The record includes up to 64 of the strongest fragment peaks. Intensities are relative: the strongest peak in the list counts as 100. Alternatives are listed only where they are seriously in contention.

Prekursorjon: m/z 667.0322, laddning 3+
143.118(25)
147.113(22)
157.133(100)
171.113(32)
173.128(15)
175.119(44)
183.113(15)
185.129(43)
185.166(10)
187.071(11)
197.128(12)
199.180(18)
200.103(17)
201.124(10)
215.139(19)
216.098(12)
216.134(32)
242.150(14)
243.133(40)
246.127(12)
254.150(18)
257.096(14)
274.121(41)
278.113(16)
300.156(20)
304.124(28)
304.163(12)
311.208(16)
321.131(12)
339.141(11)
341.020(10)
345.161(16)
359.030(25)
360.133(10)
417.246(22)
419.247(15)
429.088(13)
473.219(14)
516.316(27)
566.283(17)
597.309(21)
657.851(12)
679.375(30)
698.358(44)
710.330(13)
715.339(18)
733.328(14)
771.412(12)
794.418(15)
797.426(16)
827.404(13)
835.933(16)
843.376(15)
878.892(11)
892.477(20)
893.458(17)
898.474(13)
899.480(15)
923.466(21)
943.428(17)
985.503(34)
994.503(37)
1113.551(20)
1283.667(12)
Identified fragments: 147.113: y1 | 771.412: y15²⁺ | 835.933: y16²⁺ | 892.477: y17²⁺ | 216.134: b2 | 899.480: b9 | 311.208: b3-H2O
ID: SKLEAAIADAEQRGELAVK - 90%
Modifications: none | Elemental formula: C85H147N25O30 | Monoisotopic mass: 1998.0746 Da | Error: +0.1 ppm | Intensity explained: 10% | Backbone bonds with an ion: 5 of 18 | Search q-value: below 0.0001 | Observed mass: 1998.075 Da | Residues whose order the peaks leave open: S1-K2, A5-D9, A10-V18
Probably mixed in: LC(+57.02)AQLEGLQSTVTGHVER (3+), giving 175.119: y1 | 274.121: b2 | 304.163: y2 | 473.219: b4 | 597.309: y5 | 698.358: y6 | 715.339: b6 | 797.426: y7 | 898.474: y8 | 985.503: y9 | 1283.667: y12

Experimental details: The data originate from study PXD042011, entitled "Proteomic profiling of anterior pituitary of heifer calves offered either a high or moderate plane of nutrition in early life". organism=Bos taurus. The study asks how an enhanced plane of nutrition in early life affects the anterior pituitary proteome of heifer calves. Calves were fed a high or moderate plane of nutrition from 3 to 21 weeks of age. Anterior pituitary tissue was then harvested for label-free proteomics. Sample conditions: material: anterior pituitary; time: 21 weeks of age. Enzyme: trypsin. Instrument = Q Exactive HF; fragmentation = HCD.